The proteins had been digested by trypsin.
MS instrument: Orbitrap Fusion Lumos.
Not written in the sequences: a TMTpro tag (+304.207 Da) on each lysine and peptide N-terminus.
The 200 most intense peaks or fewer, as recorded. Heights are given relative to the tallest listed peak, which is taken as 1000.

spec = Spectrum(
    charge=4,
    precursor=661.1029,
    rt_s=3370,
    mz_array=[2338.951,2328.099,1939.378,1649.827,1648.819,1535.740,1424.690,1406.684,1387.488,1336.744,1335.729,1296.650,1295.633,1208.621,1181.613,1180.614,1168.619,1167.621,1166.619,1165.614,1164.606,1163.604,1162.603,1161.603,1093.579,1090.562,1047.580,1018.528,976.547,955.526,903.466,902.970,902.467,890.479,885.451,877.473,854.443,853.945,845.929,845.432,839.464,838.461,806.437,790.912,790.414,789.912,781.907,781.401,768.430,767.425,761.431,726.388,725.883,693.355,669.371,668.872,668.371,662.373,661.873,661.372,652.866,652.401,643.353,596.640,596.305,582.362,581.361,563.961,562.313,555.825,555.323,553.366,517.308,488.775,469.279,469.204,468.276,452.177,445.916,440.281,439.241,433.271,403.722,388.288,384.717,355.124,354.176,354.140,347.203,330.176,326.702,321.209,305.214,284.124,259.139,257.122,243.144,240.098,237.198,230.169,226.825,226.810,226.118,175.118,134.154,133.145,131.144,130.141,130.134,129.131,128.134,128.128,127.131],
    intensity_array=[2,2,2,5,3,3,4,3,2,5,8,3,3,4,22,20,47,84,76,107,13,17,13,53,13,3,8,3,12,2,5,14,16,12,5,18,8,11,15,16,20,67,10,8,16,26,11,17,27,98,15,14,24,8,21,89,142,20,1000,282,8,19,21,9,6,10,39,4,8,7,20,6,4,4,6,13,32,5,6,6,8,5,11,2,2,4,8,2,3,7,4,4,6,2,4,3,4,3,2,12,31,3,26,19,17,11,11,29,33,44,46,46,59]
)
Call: YLADAPQQDPEGNKTMVR
Chance of being right: 0.99
Modifications: only the fixed ones
Calculated monoisotopic mass: 2640.3827 Da
Precursor mass error: -0.1 ppm
Measured neutral mass: 2640.382 Da
Order not shown by the fragments: P10-E11, G12-V17
Fragment annotation: 175.118 y1 +R, 555.323 y7 2+, 1335.729 y9 +PE, 668.371 y9 2+, 445.916 y9 3+, 725.883 y10 2+ +D, 789.912 y11 2+ +Q, 853.945 y12 2+ +Q, 902.467 y13 2+ +P, 468.276 b1 +Y, 581.361 b2 +L, 652.401 b3 +A, 767.425 b4 +D, 838.461 b5 +A, 781.401 y11-NH3 2+, 845.432 y12-NH3 2+, 440.281 a1, 553.366 a2, 226.118 int(PQ), 257.122 int(QQ), 284.124 int(DAP), 354.176 int(PQQ), 469.204 int(PQQD), 305.214 intact tag, 127.131 reporter ion, 128.128 reporter ion, 128.134 reporter ion, 129.131 reporter ion, 130.134 reporter ion, 130.141 reporter ion, 131.144 reporter ion, 133.145 reporter ion, 134.154 reporter ion, 469.279 b1 13C, 555.825 y7 2+ 13C, 582.362 b2 13C, 668.872 y9 2+ 13C, 669.371 y9 2+ 13C2, 726.388 y10 2+ 13C, 768.430 b4 13C, 781.907 y11-NH3 2+ 13C, 790.414 y11 2+ 13C, 790.912 y11 2+ 13C2, 839.464 b5 13C, 845.929 y12-NH3 2+ 13C, 854.443 y12 2+ 13C, 902.970 y13 2+ 13C, 903.466 y13 2+ 13C2, 1336.744 y9 13C
Probably co-isolated: QEMLAVATR, charge 2, m/z 661.87; its peaks: 347.203 y3, 517.308 y5, 562.313 b2, 693.355 b3, 761.431 y7, 806.437 b4, 877.473 b5, 890.479 y8, 976.547 b6, 1047.580 b7